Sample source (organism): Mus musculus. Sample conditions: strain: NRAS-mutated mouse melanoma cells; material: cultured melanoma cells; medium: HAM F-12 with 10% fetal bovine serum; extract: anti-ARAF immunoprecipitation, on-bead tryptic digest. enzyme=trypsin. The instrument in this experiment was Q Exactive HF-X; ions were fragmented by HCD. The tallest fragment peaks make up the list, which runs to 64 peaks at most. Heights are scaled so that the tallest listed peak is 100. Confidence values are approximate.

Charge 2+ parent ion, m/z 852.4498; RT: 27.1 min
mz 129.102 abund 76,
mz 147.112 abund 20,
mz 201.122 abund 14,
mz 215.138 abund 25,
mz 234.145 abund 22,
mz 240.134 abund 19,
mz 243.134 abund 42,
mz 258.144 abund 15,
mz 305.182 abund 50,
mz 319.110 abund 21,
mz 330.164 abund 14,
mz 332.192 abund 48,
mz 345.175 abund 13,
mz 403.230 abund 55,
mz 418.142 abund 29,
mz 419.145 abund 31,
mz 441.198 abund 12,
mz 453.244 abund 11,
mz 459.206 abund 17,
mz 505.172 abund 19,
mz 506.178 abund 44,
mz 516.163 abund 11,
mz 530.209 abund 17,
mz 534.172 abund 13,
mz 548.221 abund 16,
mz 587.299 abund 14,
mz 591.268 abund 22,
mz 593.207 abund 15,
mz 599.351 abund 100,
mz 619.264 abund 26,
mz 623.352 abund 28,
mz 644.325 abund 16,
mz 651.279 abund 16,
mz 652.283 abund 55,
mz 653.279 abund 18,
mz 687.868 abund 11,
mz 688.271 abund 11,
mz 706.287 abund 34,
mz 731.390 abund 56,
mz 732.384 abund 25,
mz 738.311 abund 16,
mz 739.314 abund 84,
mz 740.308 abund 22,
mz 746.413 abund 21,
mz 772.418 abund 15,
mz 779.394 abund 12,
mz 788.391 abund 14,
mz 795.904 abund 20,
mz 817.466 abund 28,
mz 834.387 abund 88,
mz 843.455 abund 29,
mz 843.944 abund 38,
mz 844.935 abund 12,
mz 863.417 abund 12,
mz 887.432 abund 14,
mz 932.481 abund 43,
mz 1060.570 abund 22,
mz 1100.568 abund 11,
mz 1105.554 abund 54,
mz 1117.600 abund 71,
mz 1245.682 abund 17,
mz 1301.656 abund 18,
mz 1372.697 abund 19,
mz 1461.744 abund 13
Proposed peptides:
1. IESEKGKDAFPVAGQK 99%
Formula: C75H122N20O25
Calculated monoisotopic mass: 1702.8890 Da
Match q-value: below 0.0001
Organism: Mus musculus
Residues the ladder does not order: P11-V12, G14-Q15
Assignments: 147.11 y(1) | 332.19 y(3) | 403.23 y(4) | 599.35 y(6) | 746.41 y(7) | 817.47 y(8) | 932.48 y(9) | 1060.57 y(10) | 1117.60 y(11) | 1245.68 y(12) | 623.35 y(12)(2+) | 687.87 y(13)(2+) | 1461.74 y(14) | 731.39 y(14)(2+) | 795.90 y(15)(2+) | 243.13 b(2) | 330.16 b(3) | 459.21 b(4) | 587.30 b(5) | 644.33 b(6) | 772.42 b(7) | 887.43 b(8) | 1105.55 b(10) | 1301.66 b(12) | 1372.70 b(13) | 779.39 b(15)(2+) | 129.10 y(1)-H2O | 258.14 y(2)-NH3 | 1100.57 y(11)-NH3 | 441.20 b(4)-H2O | 215.14 a(2) | 843.46 p-H2O(2+) | 843.94 p-NH3(2+) | 345.18 SEK internal | 453.24 PVAGQ internal